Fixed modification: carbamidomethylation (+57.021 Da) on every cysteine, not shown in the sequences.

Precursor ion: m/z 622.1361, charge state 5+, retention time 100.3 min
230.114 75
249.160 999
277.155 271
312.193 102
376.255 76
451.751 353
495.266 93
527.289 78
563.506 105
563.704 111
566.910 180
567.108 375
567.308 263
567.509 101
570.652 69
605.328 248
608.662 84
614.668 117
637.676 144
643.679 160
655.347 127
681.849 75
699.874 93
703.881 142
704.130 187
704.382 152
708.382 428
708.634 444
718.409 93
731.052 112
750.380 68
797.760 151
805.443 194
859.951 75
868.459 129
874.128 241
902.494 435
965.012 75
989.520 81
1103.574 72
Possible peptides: {"YLPITQSLNITHLIHSATNSPSINDKTK": "99%"}
Calculated mass: 3105.6459 Da
Explained intensity: 65%
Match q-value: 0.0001
Source protein: Enhancer of mRNA-decapping protein 3 (EDC3, P39998)
Taxon: Saccharomyces cerevisiae
Assigned peaks: y3 at 376.255, y5 at 605.328, y6 at 718.409, y7 at 805.443, y8 at 902.494, y8^2 at 451.751, y9 at 989.520, y9^2 at 495.266, y10 at 1103.574, y13^2 at 681.849, y14^2 at 750.380, y18^3 at 655.347, y20^3 at 731.052, y22^3 at 797.760, y24^3 at 874.128, y26^5 at 566.910, b2 at 277.155, a2 at 249.160, internal TQ at 230.114, internal PIT at 312.193, y26^5 isotope at 567.108, y26^5 2nd isotope at 567.308, y26^5 3rd isotope at 567.509

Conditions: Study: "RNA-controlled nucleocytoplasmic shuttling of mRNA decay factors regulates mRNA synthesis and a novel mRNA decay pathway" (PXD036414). The sample originates from Saccharomyces cerevisiae. Sample conditions: treatment: anti-FLAG pull-down (bait Xrn1-FLAG); extract: SDS-PAGE in-gel tryptic digest. The proteins were cleaved with trypsin. Instrument: Q Exactive (fragmentation by HCD).